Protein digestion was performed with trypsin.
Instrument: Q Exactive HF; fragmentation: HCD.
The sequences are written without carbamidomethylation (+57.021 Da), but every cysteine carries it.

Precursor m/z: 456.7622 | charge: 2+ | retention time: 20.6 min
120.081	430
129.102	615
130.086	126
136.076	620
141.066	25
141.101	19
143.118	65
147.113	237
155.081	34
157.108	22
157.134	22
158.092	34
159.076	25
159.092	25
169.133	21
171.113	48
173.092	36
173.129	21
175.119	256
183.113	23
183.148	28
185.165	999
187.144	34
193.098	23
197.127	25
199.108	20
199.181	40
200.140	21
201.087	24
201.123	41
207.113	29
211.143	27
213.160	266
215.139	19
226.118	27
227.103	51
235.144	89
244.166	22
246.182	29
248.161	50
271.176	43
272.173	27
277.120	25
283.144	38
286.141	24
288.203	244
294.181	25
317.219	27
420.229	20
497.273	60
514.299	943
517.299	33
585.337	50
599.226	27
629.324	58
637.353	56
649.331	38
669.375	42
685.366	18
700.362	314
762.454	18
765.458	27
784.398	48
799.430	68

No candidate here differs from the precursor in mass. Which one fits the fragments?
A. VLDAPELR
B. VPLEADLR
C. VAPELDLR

Option: A; peptide: VLDAPELR.

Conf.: confident, 98%
Interpreted peaks: {"157.11": "y1-H2O", "158.09": "y1-NH3", "175.12": "y1", "185.17": "a2", "199.11": "internal PE-CO", "213.16": "b2", "227.10": "internal PE", "271.18": "y2-NH3", "288.20": "y2", "497.27": "y4-NH3", "514.30": "y4", "585.34": "y5", "700.36": "y6"}